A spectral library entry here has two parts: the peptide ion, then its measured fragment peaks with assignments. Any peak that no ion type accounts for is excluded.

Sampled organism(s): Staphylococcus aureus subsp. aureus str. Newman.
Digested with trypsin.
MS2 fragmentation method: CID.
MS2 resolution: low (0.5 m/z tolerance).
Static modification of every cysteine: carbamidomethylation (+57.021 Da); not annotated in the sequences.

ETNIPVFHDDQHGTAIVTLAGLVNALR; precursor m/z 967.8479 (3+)
572.4	5	y5
685.6	7	y6
742.6	49	y7
743.5	9	y7 iso1
813.7	23	y8
814.6	9	y8 iso1
823.2	20	b15-H2O++
832.0	9	b15++
879.7	13	b16-H2O++
888.7	27	b16++
926.6	17	y9
929.3	17	b17-H2O++
938.2	42	b17++
988.9	8	b18++
1027.7	33	y10
1028.8	7	y10 iso1
1045.3	18	b19++
1051.4	13	y20++
1071.8	24	b20-H2O++
1080.8	66	b20++
1126.8	22	y11
1127.9	7	y11 iso1
1166.0	17	b22++ or y22-NH3++
1223.1	100	y23++
1239.9	9	y12
Assignment confidence: 99%

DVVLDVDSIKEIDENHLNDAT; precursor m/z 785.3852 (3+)
314.3	19	b3
641.4	22	b6
721.3	19	b13++
911.6	27	b16++
955.7	84	y17-H2O++
1025.3	57	b18++
1028.5	21	y9
1070.7	52	y19++
1082.7	84	b19++
1118.3	100	b20++
Assignment confidence: 98%

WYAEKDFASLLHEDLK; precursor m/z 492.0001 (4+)
242.2	6	y2-H2O
260.2	44	y2
322.2	17	a2
350.2	8	b2
478.0	17	y8++
504.3	4	y4
513.5	24	y9++
539.5	100	y14+++
569.5	44	b14+++
587.0	14	y10++
593.8	71	y15+++
606.5	10	b10++
641.5	5	y5
644.6	17	y11++
661.3	3	b5-NH3
923.5	7	b7-NH3
Assignment confidence: 99%

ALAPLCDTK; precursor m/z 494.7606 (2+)
157.1	9	a2
185.1	19	b2
248.1	4	y2
256.1	18	b3
367.2	22	y6++
402.7	48	y7++
459.3	3	y8++
466.3	7	b5
467.4	2	b5 iso1
485.6	38	precursor-H2O++
733.4	100	y6
741.4	4	b7
804.4	54	y7
Assignment confidence: 99%

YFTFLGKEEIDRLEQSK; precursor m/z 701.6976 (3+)
283.2	11	a2
311.2	5	b2
598.6	33	y15+++
647.7	18	y16+++
688.1	6	y11++
716.6	27	y12++
773.1	28	y13++
846.7	27	y14++
875.6	6	y7
897.3	100	y15++
979.0	4	b16++
988.5	18	y8
989.4	4	y8 iso1
Assignment confidence: 99%